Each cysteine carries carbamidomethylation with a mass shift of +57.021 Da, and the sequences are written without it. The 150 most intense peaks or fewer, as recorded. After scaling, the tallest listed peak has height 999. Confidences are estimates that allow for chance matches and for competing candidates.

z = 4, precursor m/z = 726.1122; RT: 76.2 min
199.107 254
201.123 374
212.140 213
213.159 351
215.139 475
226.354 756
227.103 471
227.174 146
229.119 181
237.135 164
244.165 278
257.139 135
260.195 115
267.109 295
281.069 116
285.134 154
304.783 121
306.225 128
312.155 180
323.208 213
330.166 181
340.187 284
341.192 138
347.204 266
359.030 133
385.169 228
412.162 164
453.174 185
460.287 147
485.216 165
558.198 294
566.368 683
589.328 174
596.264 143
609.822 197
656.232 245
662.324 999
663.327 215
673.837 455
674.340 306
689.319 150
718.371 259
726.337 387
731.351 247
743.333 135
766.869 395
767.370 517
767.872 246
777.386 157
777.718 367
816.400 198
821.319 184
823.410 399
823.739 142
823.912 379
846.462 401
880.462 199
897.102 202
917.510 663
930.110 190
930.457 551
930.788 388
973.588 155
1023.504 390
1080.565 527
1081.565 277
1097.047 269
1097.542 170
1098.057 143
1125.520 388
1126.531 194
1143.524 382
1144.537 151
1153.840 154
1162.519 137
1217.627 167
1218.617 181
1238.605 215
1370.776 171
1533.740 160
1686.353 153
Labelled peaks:
y3: 347.204
y4: 460.287
y5: 589.328
y6: 718.371
y7: 846.462
y8: 917.510
y9: 1080.565
y10: 1217.627
y11^2: 673.837
y12^2: 731.351
y13^2: 766.869
y14^2: 823.410
y18^2: 1023.504
y19^2: 1097.047
y20^3: 777.386
y24^3: 930.110
b2: 215.139
b3: 330.166
b10: 1143.524
b3-H2O: 312.155
b10-H2O: 1125.520
b11-H2O: 1238.605
internal SL: 201.123
internal LI: 227.174
internal DL: 229.119
internal HF-CO: 257.139
internal EH: 267.109
internal HF: 285.134
internal ADEH: 453.174
internal EHFA: 485.216
y11^2 iso1: 674.340
y13^2 iso1: 767.370
y13^2 iso2: 767.872
y20^3 iso1: 777.718
y14^2 iso1: 823.912
y9 iso1: 1081.565
y19^2 iso1: 1097.542
b10-H2O iso1: 1126.531
b10 iso1: 1144.537
Possible sequences:
#1 ITDLEHFAESLIADEHYAKEEIATR	0.99
Molecular formula: C128H197N33O44
Precursor error: +0.2 ppm
Backbone bonds with an ion: 19 of 24
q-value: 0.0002
Source protein: Spectrin alpha chain, erythrocytic 1 (SPTA1, P02549)
Residues: 1450-1474
Organism: Homo sapiens
Measured neutral mass: 2900.420 Da

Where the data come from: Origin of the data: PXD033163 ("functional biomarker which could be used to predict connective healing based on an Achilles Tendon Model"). Sample source (organism): Homo sapiens. Protease used: trypsin. Fragmentation mode: HCD.